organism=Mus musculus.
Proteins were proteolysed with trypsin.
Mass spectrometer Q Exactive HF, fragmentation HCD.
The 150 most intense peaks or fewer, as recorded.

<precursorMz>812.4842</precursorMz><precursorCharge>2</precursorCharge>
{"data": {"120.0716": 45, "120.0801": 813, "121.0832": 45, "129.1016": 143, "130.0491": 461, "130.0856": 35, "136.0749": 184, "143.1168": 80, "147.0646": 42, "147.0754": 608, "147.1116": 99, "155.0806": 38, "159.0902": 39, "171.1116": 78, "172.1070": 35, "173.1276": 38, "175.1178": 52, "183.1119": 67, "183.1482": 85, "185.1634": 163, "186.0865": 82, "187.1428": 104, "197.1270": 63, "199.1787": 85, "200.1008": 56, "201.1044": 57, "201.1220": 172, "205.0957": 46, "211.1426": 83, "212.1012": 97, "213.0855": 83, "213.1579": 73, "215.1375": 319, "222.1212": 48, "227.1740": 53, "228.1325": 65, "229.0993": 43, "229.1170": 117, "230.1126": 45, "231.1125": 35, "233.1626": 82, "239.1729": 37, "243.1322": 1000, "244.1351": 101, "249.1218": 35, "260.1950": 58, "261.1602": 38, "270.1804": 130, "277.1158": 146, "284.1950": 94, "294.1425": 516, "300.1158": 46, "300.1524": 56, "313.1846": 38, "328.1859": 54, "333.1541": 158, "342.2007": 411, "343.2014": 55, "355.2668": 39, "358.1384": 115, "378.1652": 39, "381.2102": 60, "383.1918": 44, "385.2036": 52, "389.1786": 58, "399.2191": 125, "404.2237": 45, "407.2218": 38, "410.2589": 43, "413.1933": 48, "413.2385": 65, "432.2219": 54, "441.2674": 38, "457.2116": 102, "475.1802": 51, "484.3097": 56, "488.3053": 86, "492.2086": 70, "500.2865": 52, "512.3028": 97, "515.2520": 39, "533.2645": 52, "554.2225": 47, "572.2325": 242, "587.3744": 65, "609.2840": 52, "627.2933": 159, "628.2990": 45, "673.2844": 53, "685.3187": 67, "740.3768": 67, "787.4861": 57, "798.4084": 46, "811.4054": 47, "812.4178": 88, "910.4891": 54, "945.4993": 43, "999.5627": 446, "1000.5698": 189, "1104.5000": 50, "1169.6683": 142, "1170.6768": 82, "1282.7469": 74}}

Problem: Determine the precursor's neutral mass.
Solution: Subtract 1.00728 from the m/z and multiply the result by 2: 1622.954 Da.

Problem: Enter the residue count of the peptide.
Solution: Residues: 15.

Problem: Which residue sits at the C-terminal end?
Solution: K, lysine.

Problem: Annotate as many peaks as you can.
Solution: y1-H2O at 129.1016; y1-NH3 at 130.0856; y1 at 147.1116; a2 at 215.1375; b2 at 243.1322; b2 isotope at 244.1351; y2 at 260.1950; int. VIG at 270.1804; int. IGL at 284.1950; int. PDS at 300.1158; int. IVD at 328.1859; b3 at 342.2007; b3 isotope at 343.2014; y3-H2O at 355.2668; int. GLPD at 383.1918; int. EVIG at 399.2191; int. IVDI at 441.2674; a5 at 484.3097; y4 at 488.3053; y9++ at 500.2865; b5 at 512.3028; y5 at 587.3744; int. PDSIVD at 627.2933; int. PDSIVD isotope at 628.2990; y7 at 787.4861; y9 at 999.5627; y9 isotope at 1000.5698; y11 at 1169.6683; y11 isotope at 1170.6768; y12 at 1282.7469

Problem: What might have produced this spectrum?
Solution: LEVIGLPDSIVDILK (prob. 0.99)

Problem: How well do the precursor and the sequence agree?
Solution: We calculate m/z 812.4820, so the error is +2.7 ppm.

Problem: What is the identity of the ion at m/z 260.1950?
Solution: The peak at m/z 260.1950 is y2: the last 2 residues (LK), charge 1+.